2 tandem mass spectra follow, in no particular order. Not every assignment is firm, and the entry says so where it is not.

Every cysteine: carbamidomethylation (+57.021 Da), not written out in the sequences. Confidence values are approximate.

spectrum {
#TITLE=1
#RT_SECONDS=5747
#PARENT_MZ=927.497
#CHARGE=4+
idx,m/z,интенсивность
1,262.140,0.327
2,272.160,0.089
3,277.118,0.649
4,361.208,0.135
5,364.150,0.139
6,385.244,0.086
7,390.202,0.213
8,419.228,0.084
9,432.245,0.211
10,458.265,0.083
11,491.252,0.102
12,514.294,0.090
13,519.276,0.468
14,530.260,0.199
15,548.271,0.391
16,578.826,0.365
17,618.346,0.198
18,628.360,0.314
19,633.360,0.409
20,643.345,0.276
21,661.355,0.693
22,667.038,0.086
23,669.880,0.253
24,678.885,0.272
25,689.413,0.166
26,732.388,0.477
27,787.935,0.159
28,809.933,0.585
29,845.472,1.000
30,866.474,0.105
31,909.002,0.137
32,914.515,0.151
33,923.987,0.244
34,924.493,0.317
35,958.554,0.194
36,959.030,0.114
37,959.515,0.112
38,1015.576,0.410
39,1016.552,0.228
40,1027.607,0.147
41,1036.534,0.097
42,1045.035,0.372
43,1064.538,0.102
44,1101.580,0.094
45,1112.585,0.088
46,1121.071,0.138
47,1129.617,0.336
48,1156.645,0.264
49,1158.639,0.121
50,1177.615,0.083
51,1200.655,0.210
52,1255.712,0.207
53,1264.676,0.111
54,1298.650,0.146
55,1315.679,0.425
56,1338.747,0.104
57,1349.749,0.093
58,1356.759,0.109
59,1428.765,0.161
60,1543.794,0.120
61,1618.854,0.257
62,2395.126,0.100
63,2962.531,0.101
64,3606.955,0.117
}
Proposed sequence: FELTGIPPAPR[Methyl]GVPQIEVTFDIDANGILNVSAVDK
Conf.: 0.80
Observed mass: 3705.959 Da
Matched peaks:
mz,ion
262.140,y2
272.160,int. LTG
277.118,b2
361.208,y3
364.150,int. TFD
385.244,int. LTGI
390.202,b3
432.245,y4
491.252,b4
519.276,y5
530.260,b5-H2O
548.271,b5
618.346,y6
633.360,a6
643.345,b6-H2O
661.355,b6
732.388,y7
787.935,b15++
845.472,y8
909.002,b17++
958.554,y9
1015.576,y10
1112.585,y11-NH3
1129.617,y11
1200.655,y12
1298.650,y13-NH3
1315.679,y13
1349.749,b13
1428.765,y14
1543.794,y15

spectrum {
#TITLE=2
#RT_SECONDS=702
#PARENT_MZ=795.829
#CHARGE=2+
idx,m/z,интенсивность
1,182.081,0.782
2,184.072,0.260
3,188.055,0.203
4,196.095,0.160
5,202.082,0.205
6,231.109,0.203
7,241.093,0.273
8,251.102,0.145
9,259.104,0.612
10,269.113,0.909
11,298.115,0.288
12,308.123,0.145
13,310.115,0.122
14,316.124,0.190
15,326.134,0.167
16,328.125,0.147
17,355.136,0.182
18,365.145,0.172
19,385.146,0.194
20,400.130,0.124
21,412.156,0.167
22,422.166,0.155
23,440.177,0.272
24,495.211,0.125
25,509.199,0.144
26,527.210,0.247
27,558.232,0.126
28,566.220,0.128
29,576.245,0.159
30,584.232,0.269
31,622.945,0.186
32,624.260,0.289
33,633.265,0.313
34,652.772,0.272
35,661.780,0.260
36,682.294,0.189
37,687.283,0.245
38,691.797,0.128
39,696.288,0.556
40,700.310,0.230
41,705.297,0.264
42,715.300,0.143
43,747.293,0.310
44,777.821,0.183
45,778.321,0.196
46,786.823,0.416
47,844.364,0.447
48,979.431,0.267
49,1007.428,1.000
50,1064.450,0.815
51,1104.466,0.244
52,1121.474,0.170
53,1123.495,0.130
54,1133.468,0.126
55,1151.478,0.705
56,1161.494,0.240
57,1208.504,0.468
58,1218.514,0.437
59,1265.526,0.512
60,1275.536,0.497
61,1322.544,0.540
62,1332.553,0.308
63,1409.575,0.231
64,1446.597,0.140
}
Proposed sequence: GGGSGGGAGGAGGGVTEEQE
Conf.: 0.40
Observed mass: 1589.643 Da
Matched peaks:
mz,ion
231.109,a4
241.093,b4-H2O
259.104,b4
298.115,b5-H2O
316.124,b5
355.136,b6-H2O
412.156,b7-H2O
558.232,b9
786.823,parent-H2O++
1161.494,y13
1218.514,y14
1275.536,y15
1332.553,y16

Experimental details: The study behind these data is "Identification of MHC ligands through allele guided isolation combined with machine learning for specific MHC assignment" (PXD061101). Sampled organism(s): Homo sapiens. Sample details: strain: LP-1; material: cell line MHC class I immunopeptides; extract: 5% acetonitrile C18 elution. Proteins were digested with trypsin. Instrument = Q Exactive; fragmentation = HCD.